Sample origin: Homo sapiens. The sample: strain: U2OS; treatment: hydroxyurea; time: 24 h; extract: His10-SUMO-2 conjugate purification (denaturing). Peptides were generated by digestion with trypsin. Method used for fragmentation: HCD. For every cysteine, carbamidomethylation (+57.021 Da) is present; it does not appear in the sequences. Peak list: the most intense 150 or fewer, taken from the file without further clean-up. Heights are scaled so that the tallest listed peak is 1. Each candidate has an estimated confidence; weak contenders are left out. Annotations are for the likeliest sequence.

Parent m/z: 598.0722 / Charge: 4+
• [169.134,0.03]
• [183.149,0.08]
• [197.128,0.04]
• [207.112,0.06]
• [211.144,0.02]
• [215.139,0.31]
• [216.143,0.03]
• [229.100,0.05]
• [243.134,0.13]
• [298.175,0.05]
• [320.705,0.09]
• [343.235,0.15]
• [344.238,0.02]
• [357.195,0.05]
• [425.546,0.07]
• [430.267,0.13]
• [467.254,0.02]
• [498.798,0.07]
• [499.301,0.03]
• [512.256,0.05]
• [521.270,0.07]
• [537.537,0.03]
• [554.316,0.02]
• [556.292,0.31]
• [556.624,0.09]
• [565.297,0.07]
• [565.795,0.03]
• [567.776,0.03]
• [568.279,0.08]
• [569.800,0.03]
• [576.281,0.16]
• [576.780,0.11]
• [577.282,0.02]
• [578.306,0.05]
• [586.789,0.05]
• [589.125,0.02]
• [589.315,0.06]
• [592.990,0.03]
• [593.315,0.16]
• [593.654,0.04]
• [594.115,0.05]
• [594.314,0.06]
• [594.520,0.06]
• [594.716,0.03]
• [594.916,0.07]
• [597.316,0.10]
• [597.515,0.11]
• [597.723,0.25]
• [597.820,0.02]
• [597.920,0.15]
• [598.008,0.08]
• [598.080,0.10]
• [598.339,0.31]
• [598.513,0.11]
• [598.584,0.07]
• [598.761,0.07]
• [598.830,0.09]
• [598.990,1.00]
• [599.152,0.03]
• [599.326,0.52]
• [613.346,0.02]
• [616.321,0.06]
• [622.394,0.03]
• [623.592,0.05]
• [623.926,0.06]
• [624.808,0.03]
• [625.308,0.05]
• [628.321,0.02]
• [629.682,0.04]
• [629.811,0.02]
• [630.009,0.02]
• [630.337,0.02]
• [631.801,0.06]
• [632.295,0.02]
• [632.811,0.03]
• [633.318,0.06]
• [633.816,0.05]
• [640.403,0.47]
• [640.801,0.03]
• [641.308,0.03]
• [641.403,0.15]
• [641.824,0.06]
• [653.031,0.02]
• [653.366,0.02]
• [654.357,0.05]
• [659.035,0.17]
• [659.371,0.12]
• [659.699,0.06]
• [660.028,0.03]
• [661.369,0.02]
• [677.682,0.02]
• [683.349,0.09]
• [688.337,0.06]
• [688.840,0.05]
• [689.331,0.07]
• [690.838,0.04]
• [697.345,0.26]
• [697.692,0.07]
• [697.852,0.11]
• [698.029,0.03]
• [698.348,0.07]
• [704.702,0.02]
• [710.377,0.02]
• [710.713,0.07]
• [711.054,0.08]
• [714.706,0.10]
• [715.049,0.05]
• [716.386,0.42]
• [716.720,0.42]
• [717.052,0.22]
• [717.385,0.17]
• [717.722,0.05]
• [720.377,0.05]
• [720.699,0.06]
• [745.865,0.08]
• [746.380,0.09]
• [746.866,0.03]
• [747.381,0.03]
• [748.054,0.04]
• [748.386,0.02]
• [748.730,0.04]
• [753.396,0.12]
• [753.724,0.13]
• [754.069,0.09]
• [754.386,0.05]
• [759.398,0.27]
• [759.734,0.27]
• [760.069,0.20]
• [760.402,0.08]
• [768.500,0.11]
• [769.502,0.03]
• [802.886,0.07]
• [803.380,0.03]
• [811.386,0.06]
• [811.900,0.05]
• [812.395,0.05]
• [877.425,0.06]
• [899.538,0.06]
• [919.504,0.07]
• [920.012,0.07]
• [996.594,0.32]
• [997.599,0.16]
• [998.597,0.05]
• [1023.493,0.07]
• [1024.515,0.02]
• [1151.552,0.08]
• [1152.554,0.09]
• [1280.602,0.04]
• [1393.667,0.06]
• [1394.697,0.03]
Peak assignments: 343.235 -> y3; 430.267 -> y4; 640.403 -> y6; 320.705 -> y6^2; 768.500 -> y7; 899.538 -> y8; 996.594 -> y9; 498.798 -> y9^2; 919.504 -> y16^2; 613.346 -> y16^3; 659.035 -> y17^3; 716.386 -> y19^3; 537.537 -> y19^4; 759.398 -> y20^3; 569.800 -> y20^4; 243.134 -> b2; 633.318 -> b11^2; 1393.667 -> b12; 697.345 -> b12^2; 745.865 -> b13^2; 811.386 -> b14^2; 616.321 -> b16^3; 622.394 -> y6-H2O; 554.316 -> y10-NH3^2; 661.369 -> y12-H2O^2; 624.808 -> b11-NH3^2; 688.337 -> b12-H2O^2; 802.886 -> b14-NH3^2; 215.139 -> a2; 169.134 -> int PV-CO; 183.149 -> int PI-CO; 197.128 -> int PV; 211.144 -> int PI; 229.100 -> int PM; 298.175 -> int PIS; 357.195 -> int PMK; 499.301 -> int TIRQ; 216.143 -> a2 13C; 344.238 -> y3 13C; 633.816 -> b11^2 13C; 641.403 -> y6 13C; 659.371 -> y17^3 13C; 688.840 -> b12-H2O^2 13C; 697.852 -> b12^2 13C; 698.348 -> b12^2 13C2; 716.720 -> y19^3 13C; 717.052 -> y19^3 13C2; 717.385 -> y19^3 13C3; 759.734 -> y20^3 13C; 760.069 -> y20^3 13C2; 760.402 -> y20^3 13C3; 769.502 -> y7 13C; 920.012 -> y16^2 13C; 997.599 -> y9 13C; 998.597 -> y9 13C2
Possible sequences:
1) LEGDHTIRQSQQPMKPISPVK [confident, 99%]
PTMs: none; Calculated mass: 2388.2584 Da; Precursor mass error: +0.6 ppm; Intensity explained: 45%; Backbone bonds with an ion: 12 of 20; Protein: TP53-binding protein 1 (TP53BP1, Q12888); Position in protein: 1077-1097; Taxon: Homo sapiens; Residues the ladder does not order: G3-D4, T6-Q11, P19-K21